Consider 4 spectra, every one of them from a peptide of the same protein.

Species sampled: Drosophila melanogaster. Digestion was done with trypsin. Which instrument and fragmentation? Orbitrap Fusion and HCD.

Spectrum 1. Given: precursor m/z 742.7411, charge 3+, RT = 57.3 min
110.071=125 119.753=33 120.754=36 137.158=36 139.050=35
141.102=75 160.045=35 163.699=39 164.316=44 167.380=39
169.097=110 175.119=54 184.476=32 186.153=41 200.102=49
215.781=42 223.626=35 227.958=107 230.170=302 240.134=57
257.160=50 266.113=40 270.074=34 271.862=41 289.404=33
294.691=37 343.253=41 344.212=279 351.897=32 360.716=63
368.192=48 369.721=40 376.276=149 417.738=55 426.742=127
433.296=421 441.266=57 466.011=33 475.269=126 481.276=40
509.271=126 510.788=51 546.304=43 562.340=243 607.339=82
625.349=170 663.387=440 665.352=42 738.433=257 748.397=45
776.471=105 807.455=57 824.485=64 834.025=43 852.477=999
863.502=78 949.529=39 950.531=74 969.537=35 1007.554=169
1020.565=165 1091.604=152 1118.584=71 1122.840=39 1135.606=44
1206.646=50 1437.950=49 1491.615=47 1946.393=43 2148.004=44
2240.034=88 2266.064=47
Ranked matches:
* (+229.16)-NPPSLNPAAQGSSLTEGK(+229.16) - firm
Identified fragments: [(141.102, "PA-CO internal"), (169.097, "PA internal"), (200.102, "AQ internal"), (230.170, "tag ion"), (240.134, "PAA internal"), (344.212, "b1"), (368.192, "PAAQ internal"), (376.276, "y1"), (433.296, "y2"), (441.266, "b2"), (509.271, "PPSLN internal"), (562.340, "y3"), (607.339, "b4-H2O"), (625.349, "b4"), (663.387, "y4"), (738.433, "b5"), (776.471, "y5"), (824.485, "a6"), (852.477, "b6"), (863.502, "y6"), (949.529, "b7"), (950.531, "y7"), (1007.554, "y8"), (1020.565, "b8"), (1091.604, "b9"), (1118.584, "y9-NH3"), (1135.606, "y9"), (1206.646, "y10")]

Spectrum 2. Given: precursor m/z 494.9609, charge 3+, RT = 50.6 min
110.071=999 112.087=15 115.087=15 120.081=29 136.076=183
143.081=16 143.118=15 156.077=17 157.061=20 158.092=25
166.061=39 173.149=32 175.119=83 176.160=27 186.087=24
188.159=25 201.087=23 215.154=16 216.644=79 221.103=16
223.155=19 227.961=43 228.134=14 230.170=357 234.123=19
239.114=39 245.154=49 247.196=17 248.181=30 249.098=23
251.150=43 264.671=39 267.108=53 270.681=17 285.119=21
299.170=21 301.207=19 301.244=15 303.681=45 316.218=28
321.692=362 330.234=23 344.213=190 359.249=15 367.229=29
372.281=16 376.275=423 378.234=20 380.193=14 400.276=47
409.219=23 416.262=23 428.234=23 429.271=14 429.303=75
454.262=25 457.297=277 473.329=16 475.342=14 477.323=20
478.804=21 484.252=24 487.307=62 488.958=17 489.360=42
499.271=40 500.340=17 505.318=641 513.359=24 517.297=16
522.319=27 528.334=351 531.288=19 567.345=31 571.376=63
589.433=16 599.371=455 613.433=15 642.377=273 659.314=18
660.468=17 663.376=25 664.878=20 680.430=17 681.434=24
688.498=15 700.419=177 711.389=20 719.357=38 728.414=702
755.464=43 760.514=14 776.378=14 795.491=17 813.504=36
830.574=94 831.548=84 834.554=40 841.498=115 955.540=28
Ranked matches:
* (+229.16)-NIAAEIHEK(+229.16) - firm
Identified fragments: [(110.071, "H immonium"), (115.087, "AA-CO internal"), (143.081, "AA internal"), (201.087, "AE internal"), (223.155, "IH-CO internal"), (230.170, "tag ion"), (239.114, "HE-CO internal"), (249.098, "HE-H2O internal"), (251.150, "IH internal"), (267.108, "HE internal"), (316.218, "a1"), (321.692, "y3^2+"), (344.213, "b1"), (359.249, "y1-NH3"), (376.275, "y1"), (378.234, "y4^2+"), (380.193, "EIH internal"), (429.303, "a2"), (457.297, "b2"), (487.307, "y2-H2O"), (488.958, "precursor-H2O^3+"), (500.340, "a3"), (505.318, "y2"), (528.334, "b3"), (571.376, "a4"), (599.371, "b4"), (642.377, "y3"), (700.419, "a5"), (711.389, "b5-NH3"), (728.414, "b5"), (755.464, "y4"), (813.504, "a6"), (841.498, "b6"), (955.540, "y6")]

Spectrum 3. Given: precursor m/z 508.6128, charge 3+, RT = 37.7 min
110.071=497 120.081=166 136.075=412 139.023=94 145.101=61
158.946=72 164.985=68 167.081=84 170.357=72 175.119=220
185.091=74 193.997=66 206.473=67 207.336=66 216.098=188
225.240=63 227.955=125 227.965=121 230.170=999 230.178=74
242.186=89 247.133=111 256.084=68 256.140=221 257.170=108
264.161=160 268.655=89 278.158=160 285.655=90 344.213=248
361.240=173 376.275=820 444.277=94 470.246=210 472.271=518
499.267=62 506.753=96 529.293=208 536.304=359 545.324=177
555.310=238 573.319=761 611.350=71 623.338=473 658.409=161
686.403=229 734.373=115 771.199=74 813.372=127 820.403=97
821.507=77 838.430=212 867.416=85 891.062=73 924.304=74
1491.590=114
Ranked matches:
* (+229.16)-NQTISQSC(+57.02)K(+229.16) - firm
Identified fragments: [(216.098, "SQ internal"), (230.170, "tag ion"), (268.655, "y2^2+"), (344.213, "b1"), (376.275, "y1"), (444.277, "a2"), (472.271, "b2"), (536.304, "y2"), (545.324, "a3"), (555.310, "b3-H2O"), (573.319, "b3"), (623.338, "y3"), (658.409, "a4"), (686.403, "b4"), (734.373, "y4-NH3"), (838.430, "y5")]

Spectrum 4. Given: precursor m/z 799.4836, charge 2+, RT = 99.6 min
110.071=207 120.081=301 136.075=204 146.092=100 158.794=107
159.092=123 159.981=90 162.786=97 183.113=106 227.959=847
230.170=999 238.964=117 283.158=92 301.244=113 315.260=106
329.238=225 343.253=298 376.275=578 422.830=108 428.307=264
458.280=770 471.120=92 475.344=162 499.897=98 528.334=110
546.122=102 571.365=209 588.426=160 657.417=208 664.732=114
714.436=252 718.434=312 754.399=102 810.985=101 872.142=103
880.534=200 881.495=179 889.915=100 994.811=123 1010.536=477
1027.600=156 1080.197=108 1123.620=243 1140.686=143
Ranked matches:
* (+229.16)-IDIFYELVK(+229.16) - firm
Identified fragments: [(120.081, "F immonium"), (136.075, "Y immonium"), (230.170, "tag ion"), (315.260, "a1"), (343.253, "b1"), (376.275, "y1"), (458.280, "b2"), (475.344, "y2"), (571.365, "b3"), (588.426, "y3"), (718.434, "b4"), (880.534, "y5"), (881.495, "b5"), (1010.536, "b6"), (1027.600, "y6"), (1123.620, "b7"), (1140.686, "y7")]

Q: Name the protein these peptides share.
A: Eukaryotic translation initiation factor 5 (eIF5, Q9VXK6).

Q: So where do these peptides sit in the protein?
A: NQTISQSCK (116-124), NPPSLNPAAQGSSLTEGK (145-162), IDIFYELVK (261-269), NIAAEIHEK (389-397).

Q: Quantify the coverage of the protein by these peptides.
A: The sequence coverage is 45 of 464 residues, equal to 10%.